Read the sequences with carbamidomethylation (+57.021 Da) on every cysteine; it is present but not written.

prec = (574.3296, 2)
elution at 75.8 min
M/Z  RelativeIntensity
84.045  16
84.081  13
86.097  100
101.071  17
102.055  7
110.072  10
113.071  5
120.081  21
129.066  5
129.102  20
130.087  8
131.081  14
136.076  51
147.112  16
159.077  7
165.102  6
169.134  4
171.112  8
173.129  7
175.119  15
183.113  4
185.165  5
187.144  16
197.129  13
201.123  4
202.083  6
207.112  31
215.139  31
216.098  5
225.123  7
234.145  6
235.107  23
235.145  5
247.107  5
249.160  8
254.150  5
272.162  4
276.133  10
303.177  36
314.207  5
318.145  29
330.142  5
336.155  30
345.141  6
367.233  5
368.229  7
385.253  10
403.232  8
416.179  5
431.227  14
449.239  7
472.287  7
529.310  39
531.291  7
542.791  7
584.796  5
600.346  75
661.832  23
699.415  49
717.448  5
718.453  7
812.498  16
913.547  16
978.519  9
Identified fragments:
175.119 → y1 +R
385.253 → y3 +PL
472.287 → y4 +S
529.310 → y5 +G
600.346 → y6 +A
699.415 → y7 +V
812.498 → y8 +L
913.547 → y9 +T
235.107 → b2 +AY
336.155 → b3 +T
449.239 → b4 +L
368.229 → y3-NH3
318.145 → b3-H2O
431.227 → b4-H2O
207.112 → a2
101.071 → internal AG-CO
129.066 → internal AG
171.112 → internal VA
187.144 → internal TL-CO
197.129 → internal TL-H2O
215.139 → internal TL
216.098 → internal AGS
314.207 → internal TLV
86.097 → imm(L/I)
136.076 → imm(Y)
Matches:
1. AYTLVAGSPLR	99%
Modified residues: none
Molecular formula: C52H86N14O15
Theoretical neutral mass: 1146.6397 Da
Matched intensity: 64%
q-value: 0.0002
Protein: Cullin-associated NEDD8-dissociated protein 1 (NEMVEDRAFT_v1g128552, A7SR99)
Protein positions: 633-643
Species: Nematostella vectensis
Precursor neutral mass: 1146.645 Da
Order taken from the database: A1-Y2, P9-L10

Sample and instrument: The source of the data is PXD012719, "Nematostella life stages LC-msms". The specimen is from Nematostella vectensis. Peptides were produced with trypsin as the protease. Data were collected with HCD fragmentation on Q Exactive.